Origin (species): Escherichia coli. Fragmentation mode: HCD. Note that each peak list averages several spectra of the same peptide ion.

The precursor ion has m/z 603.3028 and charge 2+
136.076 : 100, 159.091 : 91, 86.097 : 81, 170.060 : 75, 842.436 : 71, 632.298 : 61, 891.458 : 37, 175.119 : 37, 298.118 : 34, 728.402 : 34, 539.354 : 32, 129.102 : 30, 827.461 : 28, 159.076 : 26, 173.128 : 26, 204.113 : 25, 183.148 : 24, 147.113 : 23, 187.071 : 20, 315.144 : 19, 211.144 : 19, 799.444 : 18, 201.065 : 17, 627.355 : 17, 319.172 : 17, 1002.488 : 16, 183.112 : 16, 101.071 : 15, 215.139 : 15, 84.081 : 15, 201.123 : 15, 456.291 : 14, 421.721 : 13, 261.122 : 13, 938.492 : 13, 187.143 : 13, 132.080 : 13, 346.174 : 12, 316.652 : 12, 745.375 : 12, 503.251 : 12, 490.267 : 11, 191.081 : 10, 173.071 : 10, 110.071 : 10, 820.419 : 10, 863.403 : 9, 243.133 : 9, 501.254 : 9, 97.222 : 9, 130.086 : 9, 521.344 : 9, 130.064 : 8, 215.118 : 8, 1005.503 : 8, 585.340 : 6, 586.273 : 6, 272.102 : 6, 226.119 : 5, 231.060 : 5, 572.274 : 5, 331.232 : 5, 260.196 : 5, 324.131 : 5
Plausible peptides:
#1 WQAGADM(ox)VLAK | very likely, 90%
Molecular formula: C53H84N14O16S
Monoisotopic mass: 1204.5910 Da
Share of listed intensity explained: 32%
Cleavages seen: 4 of 10
Protein: Prophage bactoprenol glucosyl transferase homolog (yfdH, P77293)
Protein's organism: Escherichia coli
Stretches of unproven order: W1-Q2, G4-V8, L9-A10
Assigned peaks: 159.091 is Imm-W | 86.097 is Imm-L/I | 891.458 is y9 | 298.118 is b2-NH3 | 129.102 is y1-H2O | 827.461 is y9-CH4SO | 147.113 is y1 | 315.144 is b2 | 1002.488 is y10-NH3 | 101.071 is Imm-Q | 84.081 is Imm-K-NH3 | 201.123 is y2-NH3 | 820.419 is y8 | 501.254 is y10-H2O++ | 130.086 is y1-NH3 | 331.232 is y3